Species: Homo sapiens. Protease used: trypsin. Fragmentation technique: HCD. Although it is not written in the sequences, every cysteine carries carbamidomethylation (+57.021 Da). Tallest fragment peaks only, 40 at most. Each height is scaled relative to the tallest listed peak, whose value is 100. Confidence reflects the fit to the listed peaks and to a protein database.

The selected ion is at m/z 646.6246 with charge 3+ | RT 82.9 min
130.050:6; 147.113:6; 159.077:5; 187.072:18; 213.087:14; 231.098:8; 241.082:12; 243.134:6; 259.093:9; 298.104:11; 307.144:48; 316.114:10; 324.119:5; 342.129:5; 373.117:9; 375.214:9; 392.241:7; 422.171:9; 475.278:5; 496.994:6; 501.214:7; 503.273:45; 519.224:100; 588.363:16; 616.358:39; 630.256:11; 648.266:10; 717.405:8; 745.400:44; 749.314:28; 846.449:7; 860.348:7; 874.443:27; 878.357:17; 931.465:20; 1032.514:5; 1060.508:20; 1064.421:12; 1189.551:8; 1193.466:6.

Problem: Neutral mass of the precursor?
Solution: 1936.852 Da, found by subtracting 1.00728 from the m/z and multiplying the difference by 3.

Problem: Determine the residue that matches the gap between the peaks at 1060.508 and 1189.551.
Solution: The difference is 129.043, which corresponds to glutamate (E), residue mass 129.043.

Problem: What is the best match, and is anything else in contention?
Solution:
1) RAFQLEEGEETEPDCK [0.99]

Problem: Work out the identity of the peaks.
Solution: y1 at 147.113 | internal EG-CO at 159.077 | internal EG at 187.072 | internal PD at 213.087 | internal ET at 231.098 | internal EE-H2O at 241.082 | b4-H2O(2+) at 243.134 | internal EE at 259.093 | internal EEG-H2O at 298.104 | y2 at 307.144 | internal EEG at 316.114 | internal EPD-H2O at 324.119 | internal EPD at 342.129 | internal PDC at 373.117 | b3 at 375.214 | y3 at 422.171 | a4 at 475.278 | y4-H2O at 501.214 | b4 at 503.273 | y4 at 519.224 | a5 at 588.363 | b5 at 616.358 | y5-H2O at 630.256 | y5 at 648.266 | a6 at 717.405 | b6 at 745.400 | y6 at 749.314 | a7 at 846.449 | y7-H2O at 860.348 | b7 at 874.443 | y7 at 878.357 | b8 at 931.465 | a9 at 1032.514 | b9 at 1060.508 | y9 at 1064.421 | b10 at 1189.551 | y10 at 1193.466